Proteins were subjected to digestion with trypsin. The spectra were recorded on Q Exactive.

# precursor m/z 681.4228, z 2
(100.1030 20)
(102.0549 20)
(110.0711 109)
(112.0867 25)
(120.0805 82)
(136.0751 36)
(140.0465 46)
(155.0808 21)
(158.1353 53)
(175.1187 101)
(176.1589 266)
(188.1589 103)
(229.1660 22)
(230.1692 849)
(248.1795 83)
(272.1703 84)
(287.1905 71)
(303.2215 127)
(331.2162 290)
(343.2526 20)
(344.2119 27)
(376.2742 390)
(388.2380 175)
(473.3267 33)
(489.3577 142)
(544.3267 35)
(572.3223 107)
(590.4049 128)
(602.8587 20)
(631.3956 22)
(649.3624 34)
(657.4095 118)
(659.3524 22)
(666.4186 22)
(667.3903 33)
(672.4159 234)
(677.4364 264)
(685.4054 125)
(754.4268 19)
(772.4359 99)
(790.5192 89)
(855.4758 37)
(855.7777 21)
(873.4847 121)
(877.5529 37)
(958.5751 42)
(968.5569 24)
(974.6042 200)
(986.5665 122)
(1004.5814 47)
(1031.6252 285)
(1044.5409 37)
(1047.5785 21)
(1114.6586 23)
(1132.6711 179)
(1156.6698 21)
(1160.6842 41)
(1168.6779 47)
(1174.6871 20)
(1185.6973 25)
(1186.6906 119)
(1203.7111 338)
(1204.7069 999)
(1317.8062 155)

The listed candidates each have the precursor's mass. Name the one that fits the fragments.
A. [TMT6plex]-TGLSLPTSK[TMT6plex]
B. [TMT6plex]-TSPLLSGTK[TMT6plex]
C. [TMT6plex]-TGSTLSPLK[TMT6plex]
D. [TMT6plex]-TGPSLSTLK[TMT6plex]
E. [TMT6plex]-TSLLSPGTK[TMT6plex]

D, that is, [TMT6plex]-TGPSLSTLK[TMT6plex].

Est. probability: 99%
Marked peaks: y1 = 376.2742 | y2 = 489.3577 | y3 = 590.4049 | y4 = 677.4364 | y5 = 790.5192 | y6 = 877.5529 | y7 = 974.6042 | y8 = 1031.6252 | b1 = 331.2162 | b2 = 388.2380 | b4 = 572.3223 | b5 = 685.4054 | b6 = 772.4359 | b7 = 873.4847 | b8 = 986.5665 | b5-H2O = 667.3903 | b6-H2O = 754.4268 | b7-H2O = 855.4758 | b8-H2O = 968.5569 | a1 = 303.2215 | a4 = 544.3267 | a5 = 657.4095 | a8 = 958.5751 | precursor-H2O²⁺ = 672.4159 | int(GP) = 155.0808 | tag ion = 230.1692